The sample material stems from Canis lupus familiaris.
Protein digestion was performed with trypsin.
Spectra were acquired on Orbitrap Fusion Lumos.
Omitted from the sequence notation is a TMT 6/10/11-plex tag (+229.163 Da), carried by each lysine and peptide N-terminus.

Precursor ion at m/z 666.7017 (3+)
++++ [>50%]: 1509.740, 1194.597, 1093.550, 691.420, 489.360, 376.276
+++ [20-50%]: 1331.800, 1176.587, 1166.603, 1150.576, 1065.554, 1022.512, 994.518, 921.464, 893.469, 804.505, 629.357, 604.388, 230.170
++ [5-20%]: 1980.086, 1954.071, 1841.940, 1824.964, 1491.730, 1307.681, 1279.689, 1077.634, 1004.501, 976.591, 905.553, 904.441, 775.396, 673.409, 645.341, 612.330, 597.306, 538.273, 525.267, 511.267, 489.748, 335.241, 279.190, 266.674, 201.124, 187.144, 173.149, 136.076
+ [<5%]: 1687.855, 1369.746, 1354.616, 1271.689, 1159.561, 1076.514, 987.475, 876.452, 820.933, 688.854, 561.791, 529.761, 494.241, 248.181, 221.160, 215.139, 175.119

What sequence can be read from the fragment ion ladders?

With m/z 666.7017 and charge 3+, the precursor has a neutral mass of 1997.083 Da.

y ions read from the C-terminal end; the starting point is water plus a proton (19.018):
y1 376.276: +357.258 = K(+229.16)
y2 489.360: +113.084 = L/I
y3 604.388: +115.028 = D
y4 691.420: +87.032 = S
y5 804.505: +113.085 = L/I
y6 905.553: +101.048 = T
y7 976.591: +71.038 = A
y8 1077.634: +101.043 = T
y10 1369.746: +292.112 = possibly E + Y
What remains between the final y ion and the whole peptide (MH+)? 628.34 = a stretch that the mass alone does not identify

The b-ion series, read from the N-terminus, with a start of 1.007 (one proton):
b(n) 629.357: +628.350 = a stretch that the mass alone does not identify
b(n) 921.464: +292.107 = possibly E + Y
b(n) 1022.512: +101.048 = T
b(n) 1093.550: +71.038 = A
b(n) 1194.597: +101.047 = T
b(n) 1307.681: +113.084 = L/I
b(n) 1509.740: +202.059 = possibly A + M, or C + V, or D + S
From the last b ion up to MH+ less water: 470.34 = possibly K(+229.16) + L/I

Sequence with mass gaps: {628.350}{292.107}TATLSDLK. Any L could be I.

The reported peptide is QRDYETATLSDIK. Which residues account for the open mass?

628.350 Da is [TMT6plex]-QRD, whose residues add up to 628.350.
292.107 Da is YE, whose residues add up to 292.106.
Total: 1997.084 Da calculated, 1997.083 Da from the precursor.

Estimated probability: 0.99
Ions assigned: 376.28 -> y1 | 489.36 -> y2 | 604.39 -> y3 | 691.42 -> y4 | 804.51 -> y5 | 905.55 -> y6 | 976.59 -> y7 | 1077.63 -> y8 | 1369.75 -> y10 | 820.93 -> y12++ | 629.36 -> b3 | 921.46 -> b5 | 1022.51 -> b6 | 1093.55 -> b7 | 1194.60 -> b8 | 1307.68 -> b9 | 1509.74 -> b11 | 673.41 -> y4-H2O | 612.33 -> b3-NH3 | 775.40 -> b4-NH3 | 904.44 -> b5-NH3 | 1004.50 -> b6-H2O | 1076.51 -> b7-NH3 | 538.27 -> b7-H2O++ | 1176.59 -> b8-H2O | 645.34 -> b9-H2O++ | 688.85 -> b10-H2O++ | 1491.73 -> b11-H2O | 893.47 -> a5 | 994.52 -> a6 | 1065.55 -> a7 | 1166.60 -> a8 | 1279.69 -> a9 | 187.14 -> internal TL-CO | 201.12 -> internal LS | 215.14 -> internal TL | 136.08 -> immonium Y | 230.17 -> tag ion